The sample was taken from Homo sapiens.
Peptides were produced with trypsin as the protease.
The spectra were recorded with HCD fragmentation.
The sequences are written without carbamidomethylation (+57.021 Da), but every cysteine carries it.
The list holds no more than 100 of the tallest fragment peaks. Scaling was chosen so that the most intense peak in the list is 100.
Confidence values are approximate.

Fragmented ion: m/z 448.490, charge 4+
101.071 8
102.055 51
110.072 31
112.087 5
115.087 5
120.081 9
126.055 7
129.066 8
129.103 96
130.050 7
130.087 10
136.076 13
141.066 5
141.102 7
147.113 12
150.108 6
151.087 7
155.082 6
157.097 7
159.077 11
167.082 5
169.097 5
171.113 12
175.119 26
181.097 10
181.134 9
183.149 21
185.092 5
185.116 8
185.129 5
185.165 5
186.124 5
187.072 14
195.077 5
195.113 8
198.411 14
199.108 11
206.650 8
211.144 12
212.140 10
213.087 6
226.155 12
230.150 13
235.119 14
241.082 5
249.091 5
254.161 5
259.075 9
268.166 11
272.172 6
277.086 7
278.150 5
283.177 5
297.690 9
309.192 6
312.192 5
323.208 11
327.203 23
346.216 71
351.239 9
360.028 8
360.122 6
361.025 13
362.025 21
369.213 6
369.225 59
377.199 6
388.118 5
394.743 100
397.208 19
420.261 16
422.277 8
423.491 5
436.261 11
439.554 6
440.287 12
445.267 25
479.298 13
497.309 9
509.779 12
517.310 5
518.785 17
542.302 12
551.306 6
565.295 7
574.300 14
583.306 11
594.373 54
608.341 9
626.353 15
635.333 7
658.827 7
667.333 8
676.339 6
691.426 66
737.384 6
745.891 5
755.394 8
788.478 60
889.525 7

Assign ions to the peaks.
102.055 = imm E | 112.087 = imm R-NH3 | 159.077 = int GE-CO | 171.113 = int LG | 175.119 = y1 | 181.097 = int TP-H2O | 183.149 = int PL-CO | 185.116 = y3++ | 187.072 = int GE | 195.113 = int PP | 199.108 = int TP | 211.144 = int PL | 212.140 = b2-H2O | 226.155 = int PK | 230.150 = b2 | 249.091 = int M[Oxidation]T | 254.161 = y2-H2O | 259.075 = int EM[Oxidation]-H2O | 268.166 = int PLG | 272.172 = y2 | 277.086 = int EM[Oxidation] | 297.690 = y5++ | 309.192 = b3-H2O | 312.192 = int TPL | 323.208 = int PPK | 327.203 = b3 | 346.216 = y6++ | 369.213 = int TPLG | 369.225 = y3 | 394.743 = y7++ | 397.208 = int PLGE | 420.261 = int PPPK | 422.277 = b4-H2O | 436.261 = y8-H2O++ | 440.287 = b4 | 445.267 = y8++ | 479.298 = b5-H2O | 497.309 = b5 | 509.779 = y9-H2O++ | 517.310 = int PPPKP | 518.785 = y9++ | 551.306 = y10-CH4SO++ | 574.300 = y10-H2O++ | 583.306 = y10++ | 594.373 = y5 | 608.341 = b6-H2O | 626.353 = b6 | 667.333 = y12-H2O++ | 676.339 = y12++ | 691.426 = y6 | 737.384 = b7-H2O | 755.394 = b7 | 788.478 = y7 | 889.525 = y8

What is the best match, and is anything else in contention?
KTPLGEEM[Oxidation]TPPPKPPR, highly likely

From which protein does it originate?
Serine/threonine-protein kinase N3 (PKN3, Q6P5Z2), residues 500 to 515.

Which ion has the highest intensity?
The signal at m/z 394.743 corresponds to y7++, namely the last 7 residues (PPPKPPR), charge 2+.

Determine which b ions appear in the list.
b2, b3, b4, b5, b6 and b7.